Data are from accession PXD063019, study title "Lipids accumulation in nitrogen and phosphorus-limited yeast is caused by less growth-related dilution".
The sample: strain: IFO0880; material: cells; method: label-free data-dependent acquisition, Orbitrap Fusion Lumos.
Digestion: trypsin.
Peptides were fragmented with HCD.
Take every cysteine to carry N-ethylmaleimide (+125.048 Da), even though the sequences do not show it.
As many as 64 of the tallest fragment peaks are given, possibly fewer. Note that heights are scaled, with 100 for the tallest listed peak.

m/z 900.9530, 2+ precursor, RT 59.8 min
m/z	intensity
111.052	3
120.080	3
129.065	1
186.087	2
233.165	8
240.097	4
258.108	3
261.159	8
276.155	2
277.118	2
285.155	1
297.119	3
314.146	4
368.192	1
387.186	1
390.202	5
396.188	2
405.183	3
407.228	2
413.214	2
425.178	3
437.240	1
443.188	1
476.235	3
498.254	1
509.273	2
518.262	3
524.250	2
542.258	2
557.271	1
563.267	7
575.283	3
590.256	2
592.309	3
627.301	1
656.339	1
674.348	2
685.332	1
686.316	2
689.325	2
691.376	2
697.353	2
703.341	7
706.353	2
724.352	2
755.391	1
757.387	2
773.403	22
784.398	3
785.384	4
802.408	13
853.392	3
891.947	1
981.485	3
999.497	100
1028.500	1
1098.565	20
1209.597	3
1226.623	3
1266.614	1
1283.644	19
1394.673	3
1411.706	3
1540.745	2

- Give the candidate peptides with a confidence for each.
  LFEQGQVPEPLSAEEK
Assignment confidence: high

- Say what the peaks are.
  276.155 y2 +EK, 476.235 y4 +AE, 563.267 y5 +S, 773.403 y7 +PL, 999.497 y9 +PE, 1098.565 y10 +V, 1226.623 y11 +Q, 1283.644 y12 +G, 1411.706 y13 +Q, 706.353 y13²⁺, 1540.745 y14 +E, 261.159 b2 +LF, 390.202 b3 +E, 518.262 b4 +Q, 575.283 b5 +G, 703.341 b6 +Q, 802.408 b7 +V, 1028.500 b9 +PE, 387.186 y3-H2O, 755.391 y7-H2O, 981.485 y9-H2O, 1209.597 y11-NH3, 1266.614 y12-NH3, 1394.673 y13-NH3, 697.353 y13-H2O²⁺, 557.271 b5-H2O, 685.332 b6-H2O, 686.316 b6-NH3, 784.398 b7-H2O, 785.384 b7-NH3, 233.165 a2, 891.947 prec-H2O²⁺, 186.087 internal-QG, 240.097 internal-EQ-H2O, 258.108 internal-EQ, 277.118 internal-FE, 285.155 internal-GQV, 314.146 internal-QGQ, 413.214 internal-QGQV, 437.240 internal-PEPL, 443.188 internal-EQGQ, 498.254 internal-PLSAE, 627.301 internal-PLSAEE, 120.080 F immonium